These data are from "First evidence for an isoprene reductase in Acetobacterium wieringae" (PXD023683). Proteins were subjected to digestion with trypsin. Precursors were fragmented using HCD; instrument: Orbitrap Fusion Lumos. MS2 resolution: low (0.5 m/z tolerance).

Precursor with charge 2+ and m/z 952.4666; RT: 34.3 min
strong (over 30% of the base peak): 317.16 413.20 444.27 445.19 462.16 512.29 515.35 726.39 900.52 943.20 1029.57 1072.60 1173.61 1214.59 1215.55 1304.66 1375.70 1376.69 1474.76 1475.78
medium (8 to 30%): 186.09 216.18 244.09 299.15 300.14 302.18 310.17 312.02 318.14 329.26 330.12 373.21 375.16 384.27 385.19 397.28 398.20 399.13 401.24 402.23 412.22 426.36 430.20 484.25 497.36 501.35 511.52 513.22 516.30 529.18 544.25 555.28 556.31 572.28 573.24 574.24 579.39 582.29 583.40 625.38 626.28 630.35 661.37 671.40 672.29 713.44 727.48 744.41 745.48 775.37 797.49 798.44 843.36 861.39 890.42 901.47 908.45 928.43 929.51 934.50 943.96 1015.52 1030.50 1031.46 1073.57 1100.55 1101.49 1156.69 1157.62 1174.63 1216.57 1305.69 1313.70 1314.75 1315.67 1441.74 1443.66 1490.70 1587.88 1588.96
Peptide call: QGMIVAMTGDGVNDAPSIK
Posterior probability: 99%
PTMs: none; Theoretical neutral mass: 1902.9179 Da; Share of listed intensity explained: 60%; Bond coverage: 14 of 18; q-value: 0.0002; Neutral mass: 1902.919 Da
Fragment annotation: 444.27 [y_4] | 1375.70 [y_14] | 317.16 [b_3] | 1304.66 [y_13] | 1173.61 [y_12] | 1376.69 [y_14 isotope] | 515.35 [y_5] | 1474.76 [y_15] | 1072.60 [y_11] | 512.29 [b_5-NH3] | 900.52 [y_9] | 943.20 [p-H2O 2+] | 413.20 [b_4-NH3] | 445.19 [y_4 isotope] | 726.39 [y_7-H2O] | 1475.78 [y_15 isotope] | 430.20 [b_4] | 1174.63 [y_12 isotope] | 744.41 [y_7] | 583.40 [b_6-NH3] | 412.22 [b_4-H2O] | 402.23 [a_4] | 1073.57 [y_11 isotope] | 572.28 [a_6] | 1305.69 [y_13 isotope] | 901.47 [y_9 isotope] | 501.35 [a_5] | 630.35 [y_6] | 513.22 [b_5-NH3 isotope] | 529.18 [b_5] | 186.09 [b_2] | 300.14 [b_3-NH3] | 516.30 [y_5 isotope] | 1015.52 [y_10] | 727.48 [y_7-H2O isotope] | 1587.88 [y_16] | 299.15 [b_3-H2O] | 497.36 [y_5-H2O] | 713.44 [b_7-H2O] | 582.29 [b_6-H2O] | 329.26 [y_3-H2O] | 843.36 [y_8] | 1443.66 [b_15-NH3] | 1588.96 [y_16 isotope] | 745.48 [y_7 isotope]